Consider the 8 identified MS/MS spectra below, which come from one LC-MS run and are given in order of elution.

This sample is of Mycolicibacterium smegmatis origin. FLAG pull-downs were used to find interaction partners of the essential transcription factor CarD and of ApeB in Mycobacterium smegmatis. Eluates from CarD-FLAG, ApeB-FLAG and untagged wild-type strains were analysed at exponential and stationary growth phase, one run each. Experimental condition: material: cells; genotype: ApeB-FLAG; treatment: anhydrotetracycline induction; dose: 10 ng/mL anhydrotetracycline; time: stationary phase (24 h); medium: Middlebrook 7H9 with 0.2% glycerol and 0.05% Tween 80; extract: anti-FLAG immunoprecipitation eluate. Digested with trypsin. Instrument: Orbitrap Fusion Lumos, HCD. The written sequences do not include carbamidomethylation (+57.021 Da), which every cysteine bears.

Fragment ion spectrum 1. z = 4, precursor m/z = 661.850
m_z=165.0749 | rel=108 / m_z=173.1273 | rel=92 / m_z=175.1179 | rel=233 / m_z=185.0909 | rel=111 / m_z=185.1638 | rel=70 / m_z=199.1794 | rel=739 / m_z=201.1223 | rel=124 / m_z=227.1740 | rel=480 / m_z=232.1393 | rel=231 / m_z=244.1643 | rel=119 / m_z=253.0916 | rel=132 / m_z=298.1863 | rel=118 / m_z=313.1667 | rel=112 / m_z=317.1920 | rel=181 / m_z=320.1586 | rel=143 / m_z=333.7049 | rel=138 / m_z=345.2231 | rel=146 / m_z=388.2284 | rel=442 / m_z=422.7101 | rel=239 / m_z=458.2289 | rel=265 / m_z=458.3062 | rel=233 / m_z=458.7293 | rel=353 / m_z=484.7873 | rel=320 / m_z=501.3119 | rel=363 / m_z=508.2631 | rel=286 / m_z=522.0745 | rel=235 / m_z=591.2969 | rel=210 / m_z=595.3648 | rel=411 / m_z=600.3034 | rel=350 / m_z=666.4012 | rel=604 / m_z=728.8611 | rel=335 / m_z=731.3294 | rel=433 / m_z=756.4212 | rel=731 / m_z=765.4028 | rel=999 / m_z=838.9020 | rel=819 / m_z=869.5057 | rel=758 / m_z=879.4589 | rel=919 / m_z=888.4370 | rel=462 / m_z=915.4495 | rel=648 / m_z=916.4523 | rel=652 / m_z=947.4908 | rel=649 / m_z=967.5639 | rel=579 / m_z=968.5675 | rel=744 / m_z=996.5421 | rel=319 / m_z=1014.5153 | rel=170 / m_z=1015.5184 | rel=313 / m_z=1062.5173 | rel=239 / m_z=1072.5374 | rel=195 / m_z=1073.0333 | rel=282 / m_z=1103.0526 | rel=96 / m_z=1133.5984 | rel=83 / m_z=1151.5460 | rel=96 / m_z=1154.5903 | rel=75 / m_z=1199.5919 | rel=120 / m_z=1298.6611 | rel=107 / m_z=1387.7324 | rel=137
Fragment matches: 175.1179 y1+, 317.1920 y3+, 388.2284 y4+, 501.3119 y5+, 947.4908 y9+, 1062.5173 y10+, 728.8611 y14++, 838.9020 y16++, 888.4370 y17++, 756.4212 b8+, 869.5057 b9+, 968.5675 b10+, 484.7873 b10++, 1072.5374 b21++, 313.1667 b7-H2O++, 320.1586 internal-VGY, 1073.0333 b21++ isotope
Candidate: KTASGTPLLVGYVASHDPSFDLAAAR
Est. probability: 0.90
Likely interfering peptide: RTAEDTGLAVTTVAHLLGR, charge 3, m/z 661.03; its peaks: 232.1393 y2+, 345.2231 y3+, 458.3062 y4+, 595.3648 y5+, 666.4012 y6+, 731.3294 b7+, 915.4495 b9+, 967.5639 y9+, 1014.5153 b10+

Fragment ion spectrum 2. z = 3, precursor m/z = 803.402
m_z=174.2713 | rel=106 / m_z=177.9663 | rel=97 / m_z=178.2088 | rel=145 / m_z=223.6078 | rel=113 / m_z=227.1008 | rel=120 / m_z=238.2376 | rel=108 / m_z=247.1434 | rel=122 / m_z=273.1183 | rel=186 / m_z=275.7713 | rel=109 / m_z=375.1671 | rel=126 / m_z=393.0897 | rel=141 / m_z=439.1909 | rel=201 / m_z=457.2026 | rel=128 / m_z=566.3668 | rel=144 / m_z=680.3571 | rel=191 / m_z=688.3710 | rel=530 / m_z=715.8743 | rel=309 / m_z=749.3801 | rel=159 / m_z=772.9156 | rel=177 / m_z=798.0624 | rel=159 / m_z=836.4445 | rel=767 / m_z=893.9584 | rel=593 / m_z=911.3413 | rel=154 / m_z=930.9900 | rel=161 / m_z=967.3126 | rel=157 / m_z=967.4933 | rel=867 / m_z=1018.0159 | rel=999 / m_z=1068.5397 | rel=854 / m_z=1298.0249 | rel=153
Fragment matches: 688.3710 y7+, 680.3571 y12++, 715.8743 y13++, 836.4445 y15++, 893.9584 y16++, 967.4933 y17++, 1018.0159 y18++, 1068.5397 y19++, 273.1183 b3+, 457.2026 b5-H2O+
Candidate: SGQTTFDQIATLRWDGGLAQSR
Est. probability: 0.90

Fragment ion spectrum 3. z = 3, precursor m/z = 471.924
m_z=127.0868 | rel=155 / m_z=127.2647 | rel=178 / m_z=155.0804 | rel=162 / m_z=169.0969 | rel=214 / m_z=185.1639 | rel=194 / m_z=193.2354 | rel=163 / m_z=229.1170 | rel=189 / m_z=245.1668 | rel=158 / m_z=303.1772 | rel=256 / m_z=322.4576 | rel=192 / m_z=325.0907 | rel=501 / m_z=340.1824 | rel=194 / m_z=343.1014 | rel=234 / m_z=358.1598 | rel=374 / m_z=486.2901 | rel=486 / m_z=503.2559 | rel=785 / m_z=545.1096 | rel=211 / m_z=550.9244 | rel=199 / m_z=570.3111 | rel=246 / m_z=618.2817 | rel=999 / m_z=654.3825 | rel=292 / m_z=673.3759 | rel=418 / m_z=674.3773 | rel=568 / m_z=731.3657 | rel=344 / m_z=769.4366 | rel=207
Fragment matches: 303.1772 y2+, 503.2559 y4+, 618.2817 y5+, 731.3657 y6+, 570.3111 b5+, 185.1639 a2+, 358.1598 internal-LED
Candidate: VLEDLLIDAEQR
Est. probability: 0.90

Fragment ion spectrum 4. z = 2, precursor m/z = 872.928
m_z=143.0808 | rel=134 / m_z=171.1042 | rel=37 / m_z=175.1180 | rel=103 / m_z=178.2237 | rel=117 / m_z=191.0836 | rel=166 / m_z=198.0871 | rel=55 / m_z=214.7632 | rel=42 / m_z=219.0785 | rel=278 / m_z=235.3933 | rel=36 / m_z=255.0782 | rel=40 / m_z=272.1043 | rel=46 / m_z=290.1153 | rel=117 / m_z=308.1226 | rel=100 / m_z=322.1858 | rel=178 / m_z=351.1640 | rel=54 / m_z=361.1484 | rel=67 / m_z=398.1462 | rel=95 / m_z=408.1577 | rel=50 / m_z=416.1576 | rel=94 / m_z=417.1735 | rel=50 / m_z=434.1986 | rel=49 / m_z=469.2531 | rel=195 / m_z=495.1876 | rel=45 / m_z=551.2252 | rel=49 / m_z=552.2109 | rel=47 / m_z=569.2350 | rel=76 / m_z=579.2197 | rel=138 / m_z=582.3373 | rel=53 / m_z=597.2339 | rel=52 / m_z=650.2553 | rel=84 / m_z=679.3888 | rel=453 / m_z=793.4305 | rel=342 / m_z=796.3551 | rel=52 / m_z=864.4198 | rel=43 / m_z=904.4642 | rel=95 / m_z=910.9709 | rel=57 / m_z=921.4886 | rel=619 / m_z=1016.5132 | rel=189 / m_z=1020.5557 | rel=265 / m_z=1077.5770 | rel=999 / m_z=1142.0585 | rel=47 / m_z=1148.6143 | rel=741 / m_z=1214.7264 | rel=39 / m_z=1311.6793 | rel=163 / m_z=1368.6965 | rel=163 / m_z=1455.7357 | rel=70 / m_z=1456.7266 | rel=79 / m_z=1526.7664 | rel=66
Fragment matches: 175.1180 y1+, 322.1858 y2+, 469.2531 y3+, 582.3373 y4+, 679.3888 y5+, 793.4305 y6+, 921.4886 y7+, 1020.5557 y8+, 1077.5770 y9+, 1148.6143 y10+, 1311.6793 y11+, 1368.6965 y12+, 1455.7357 y13+, 1526.7664 y14+, 219.0785 b2+, 290.1153 b3+, 597.2339 b6+, 904.4642 y7-NH3+, 272.1043 b3-H2O+, 416.1576 b5-H2O+, 579.2197 b6-H2O+, 650.2553 b7-H2O+, 191.0836 a2+, 569.2350 a6+, 308.1226 internal-SGY, 1456.7266 y13+ isotope
Candidate: SMASGYAGVQNPLFFR
Est. probability: 0.99

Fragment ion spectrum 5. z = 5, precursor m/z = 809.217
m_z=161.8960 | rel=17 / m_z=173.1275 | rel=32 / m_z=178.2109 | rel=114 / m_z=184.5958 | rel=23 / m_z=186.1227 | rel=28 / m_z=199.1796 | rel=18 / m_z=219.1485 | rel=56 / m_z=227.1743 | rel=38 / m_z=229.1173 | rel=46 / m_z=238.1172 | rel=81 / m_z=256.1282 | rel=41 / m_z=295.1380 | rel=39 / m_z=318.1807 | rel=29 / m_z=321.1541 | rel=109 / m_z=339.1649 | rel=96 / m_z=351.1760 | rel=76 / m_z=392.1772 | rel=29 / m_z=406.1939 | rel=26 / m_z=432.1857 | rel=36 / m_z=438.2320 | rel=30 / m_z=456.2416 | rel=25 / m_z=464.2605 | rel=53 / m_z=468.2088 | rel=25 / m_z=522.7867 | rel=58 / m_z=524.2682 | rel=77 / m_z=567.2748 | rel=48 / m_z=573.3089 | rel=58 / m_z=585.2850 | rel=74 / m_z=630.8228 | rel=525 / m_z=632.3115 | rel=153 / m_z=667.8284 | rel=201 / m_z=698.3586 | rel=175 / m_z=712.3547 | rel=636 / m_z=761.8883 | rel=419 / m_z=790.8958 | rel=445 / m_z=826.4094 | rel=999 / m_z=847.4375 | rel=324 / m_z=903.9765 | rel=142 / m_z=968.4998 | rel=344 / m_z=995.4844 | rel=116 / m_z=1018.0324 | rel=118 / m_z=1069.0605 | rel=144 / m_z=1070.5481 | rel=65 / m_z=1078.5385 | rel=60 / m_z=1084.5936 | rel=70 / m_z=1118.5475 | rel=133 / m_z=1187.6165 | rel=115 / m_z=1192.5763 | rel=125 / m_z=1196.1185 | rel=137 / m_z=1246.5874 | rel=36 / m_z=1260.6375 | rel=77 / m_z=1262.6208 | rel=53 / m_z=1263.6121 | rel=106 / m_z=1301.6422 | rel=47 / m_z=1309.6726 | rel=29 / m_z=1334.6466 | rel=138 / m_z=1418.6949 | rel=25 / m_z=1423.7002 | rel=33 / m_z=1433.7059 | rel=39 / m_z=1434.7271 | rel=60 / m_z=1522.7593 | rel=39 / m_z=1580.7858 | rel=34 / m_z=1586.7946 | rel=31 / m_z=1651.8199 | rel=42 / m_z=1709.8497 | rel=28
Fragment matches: 1078.5385 y10+, 1192.5763 y11+, 1263.6121 y12+, 632.3115 y12++, 1334.6466 y13+, 667.8284 y13++, 1433.7059 y14+, 1580.7858 y15+, 790.8958 y15++, 847.4375 y16++, 903.9765 y17++, 968.4998 y18++, 1018.0324 y19++, 1196.1185 y23++, 351.1760 b3+, 464.2605 b4+, 522.7867 b9++, 573.3089 b10++, 1260.6375 b11+, 630.8228 b11++, 1423.7002 b12+, 712.3547 b12++, 1522.7593 b13+, 761.8883 b13++, 1651.8199 b14+, 826.4094 b14++, 1118.5475 b20++, 1246.5874 y12-NH3+, 995.4844 b18-H2O++, 186.1227 a2+, 199.1796 internal-LL-CO, 227.1743 internal-LL, 229.1173 internal-VE, 238.1172 internal-PGT-H2O, 256.1282 internal-PGT, 318.1807 internal-FVA, 392.1772 internal-YVE, 456.2416 internal-PGTTV, 585.2850 internal-PGTTVE
Candidate: NVHLRAPQQTDYVEPGTTVELLFVAANDSTEGSNKLK
Est. probability: 0.99

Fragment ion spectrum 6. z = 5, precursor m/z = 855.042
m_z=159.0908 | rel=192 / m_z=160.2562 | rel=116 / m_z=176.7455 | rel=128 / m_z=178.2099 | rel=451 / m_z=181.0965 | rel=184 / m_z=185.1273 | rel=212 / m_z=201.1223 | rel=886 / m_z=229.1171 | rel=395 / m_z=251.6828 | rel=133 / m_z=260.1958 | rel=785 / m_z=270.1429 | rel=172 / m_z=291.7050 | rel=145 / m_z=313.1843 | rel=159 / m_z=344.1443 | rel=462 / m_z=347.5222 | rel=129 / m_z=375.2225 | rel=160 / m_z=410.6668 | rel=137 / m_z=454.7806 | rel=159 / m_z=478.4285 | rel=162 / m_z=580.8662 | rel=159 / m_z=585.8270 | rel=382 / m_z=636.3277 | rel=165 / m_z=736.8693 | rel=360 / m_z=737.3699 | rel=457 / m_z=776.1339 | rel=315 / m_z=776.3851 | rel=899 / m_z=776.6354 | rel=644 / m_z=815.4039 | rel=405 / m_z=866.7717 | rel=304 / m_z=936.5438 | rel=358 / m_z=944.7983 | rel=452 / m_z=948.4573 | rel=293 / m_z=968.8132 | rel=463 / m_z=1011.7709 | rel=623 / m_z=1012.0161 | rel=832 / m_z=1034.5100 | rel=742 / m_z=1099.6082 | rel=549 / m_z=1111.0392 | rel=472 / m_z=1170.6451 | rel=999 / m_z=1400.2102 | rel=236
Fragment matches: 260.1958 y2+, 375.2225 y3+, 736.8693 y12++, 866.7717 y22+++, 944.7983 y24+++, 1034.5100 y27+++, 229.1171 b2+, 344.1443 b3+, 936.5438 b8+, 1099.6082 b9+, 1170.6451 b10+, 585.8270 b10++, 1400.2102 b25++, 201.1223 a2+, 270.1429 internal-APT, 159.0908 Imm-W, 737.3699 y12++ isotope
Candidate: DLDLLRPIYAPTAAYGHFGRTDIELPWEQTNKVDDLK
Est. probability: 0.90

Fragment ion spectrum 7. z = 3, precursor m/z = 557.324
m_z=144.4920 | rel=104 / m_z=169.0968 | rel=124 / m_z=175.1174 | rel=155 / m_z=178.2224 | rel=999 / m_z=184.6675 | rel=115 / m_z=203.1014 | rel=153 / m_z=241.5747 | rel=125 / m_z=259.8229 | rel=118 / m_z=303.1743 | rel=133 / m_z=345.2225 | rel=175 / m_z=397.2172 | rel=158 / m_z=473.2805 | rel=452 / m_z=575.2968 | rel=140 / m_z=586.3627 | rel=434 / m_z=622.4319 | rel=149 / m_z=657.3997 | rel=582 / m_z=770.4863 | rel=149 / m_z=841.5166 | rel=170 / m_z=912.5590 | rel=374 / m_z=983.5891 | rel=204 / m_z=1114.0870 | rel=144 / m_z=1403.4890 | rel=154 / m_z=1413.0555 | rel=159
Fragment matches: 175.1174 y1+, 345.2225 y3+, 473.2805 y4+, 586.3627 y5+, 657.3997 y6+, 770.4863 y7+, 841.5166 y8+, 912.5590 y9+, 983.5891 y10+, 203.1014 b2+
Candidate: TTTAVNVAAALALQGLR
Est. probability: 0.99

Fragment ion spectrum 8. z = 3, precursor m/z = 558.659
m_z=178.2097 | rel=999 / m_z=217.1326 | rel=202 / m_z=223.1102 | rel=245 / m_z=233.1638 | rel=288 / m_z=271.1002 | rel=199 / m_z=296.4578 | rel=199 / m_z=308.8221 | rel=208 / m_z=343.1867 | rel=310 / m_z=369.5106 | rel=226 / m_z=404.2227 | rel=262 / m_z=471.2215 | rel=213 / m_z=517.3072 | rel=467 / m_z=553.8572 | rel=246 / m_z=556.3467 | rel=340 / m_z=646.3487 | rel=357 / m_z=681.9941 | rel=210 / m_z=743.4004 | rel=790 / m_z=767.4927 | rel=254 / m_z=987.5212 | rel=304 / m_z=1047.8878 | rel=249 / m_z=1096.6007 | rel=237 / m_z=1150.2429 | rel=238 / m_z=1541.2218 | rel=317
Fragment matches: 404.2227 y4+, 517.3072 y5+, 646.3487 y6+, 743.4004 y7+, 987.5212 y9+, 556.3467 b5-H2O+, 233.1638 a2+, 471.2215 internal-PFPE
Candidate: LFLSIIPFPEISAAR
Est. probability: 0.90